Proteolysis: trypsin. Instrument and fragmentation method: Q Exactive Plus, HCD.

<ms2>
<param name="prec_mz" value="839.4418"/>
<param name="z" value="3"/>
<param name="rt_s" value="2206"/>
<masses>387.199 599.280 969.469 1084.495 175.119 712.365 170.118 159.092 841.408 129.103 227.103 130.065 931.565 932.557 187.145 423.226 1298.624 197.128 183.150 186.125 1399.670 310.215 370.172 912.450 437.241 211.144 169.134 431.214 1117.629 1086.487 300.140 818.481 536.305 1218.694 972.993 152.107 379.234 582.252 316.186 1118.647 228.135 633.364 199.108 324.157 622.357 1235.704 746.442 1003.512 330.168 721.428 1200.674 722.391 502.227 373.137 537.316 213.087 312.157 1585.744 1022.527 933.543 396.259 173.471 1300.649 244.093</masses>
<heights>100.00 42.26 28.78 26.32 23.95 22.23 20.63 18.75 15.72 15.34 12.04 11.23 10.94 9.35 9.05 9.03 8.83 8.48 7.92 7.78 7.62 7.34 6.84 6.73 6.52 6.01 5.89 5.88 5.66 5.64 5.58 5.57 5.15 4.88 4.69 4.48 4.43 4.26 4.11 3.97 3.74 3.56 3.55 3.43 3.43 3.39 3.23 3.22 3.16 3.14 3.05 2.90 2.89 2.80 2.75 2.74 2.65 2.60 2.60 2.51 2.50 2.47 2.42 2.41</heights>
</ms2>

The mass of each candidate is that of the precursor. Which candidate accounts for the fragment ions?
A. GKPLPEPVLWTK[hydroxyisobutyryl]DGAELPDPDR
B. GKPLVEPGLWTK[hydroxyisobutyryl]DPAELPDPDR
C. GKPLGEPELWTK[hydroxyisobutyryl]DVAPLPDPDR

The answer is A.

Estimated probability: 90%
Peak annotations:
W immonium 159.092
internal-PV-CO 169.134
y1+ 175.119
internal-PL-CO 183.150
b2+ 186.125
internal-PV 197.128
internal-PE-CO 199.108
internal-PL 211.144
internal-PD 213.087
internal-PE 227.103
internal-DGA 244.093
y5++ 300.140
internal-PVL 310.215
internal-TK[hydroxyisobutyryl] 316.186
internal-PEP 324.157
internal-K[hydroxyisobutyryl]D 330.168
y3-NH3+ 370.172
internal-DGAE 373.137
b4-NH3+ 379.234
y3+ 387.199
b4+ 396.259
internal-PEPV 423.226
internal-TK[hydroxyisobutyryl]D 431.214
internal-PLPE 437.241
y4+ 502.227
internal-PEPVL 536.305
y5-NH3+ 582.252
y5+ 599.280
b6+ 622.357
internal-PLPEPV 633.364
y6+ 712.365
internal-PEPVLW 722.391
b8+ 818.481
y7+ 841.408
y8+ 912.450
b9+ 931.565
y9+ 969.469
y17-H2O++ 1003.512
y10+ 1084.495
b10+ 1117.629
b11-H2O+ 1200.674
b11+ 1218.694
y11+ 1298.624
y12+ 1399.670
y13+ 1585.744